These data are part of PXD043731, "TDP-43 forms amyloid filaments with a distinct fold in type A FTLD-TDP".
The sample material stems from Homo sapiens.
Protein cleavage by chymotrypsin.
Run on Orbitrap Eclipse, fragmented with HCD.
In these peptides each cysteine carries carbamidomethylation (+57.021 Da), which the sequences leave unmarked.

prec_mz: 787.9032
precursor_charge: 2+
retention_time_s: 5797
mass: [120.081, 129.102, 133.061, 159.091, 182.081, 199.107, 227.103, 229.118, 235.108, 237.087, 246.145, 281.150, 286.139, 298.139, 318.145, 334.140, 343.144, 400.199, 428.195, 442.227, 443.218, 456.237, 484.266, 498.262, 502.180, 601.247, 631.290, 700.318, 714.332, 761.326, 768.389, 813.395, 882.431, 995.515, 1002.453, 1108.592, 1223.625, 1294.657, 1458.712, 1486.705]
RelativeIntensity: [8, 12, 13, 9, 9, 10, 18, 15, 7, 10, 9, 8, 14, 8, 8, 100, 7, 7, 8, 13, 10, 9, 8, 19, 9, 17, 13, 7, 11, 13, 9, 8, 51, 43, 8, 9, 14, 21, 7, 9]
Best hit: LHTISSENLLDAVY, probability 0.98
Molecular formula: C70H111N17O24
Share of listed intensity explained: 33%
Order not fixed by the main ion series: L1-E7
Interpreted peaks: 182.081 [y1] | 281.150 [y2] | 286.139 [int DAV] | 498.262 [b9^2] | 768.389 [b7] | 882.431 [b8] | 995.515 [b9] | 1108.592 [b10] | 1223.625 [b11] | 1294.657 [b12]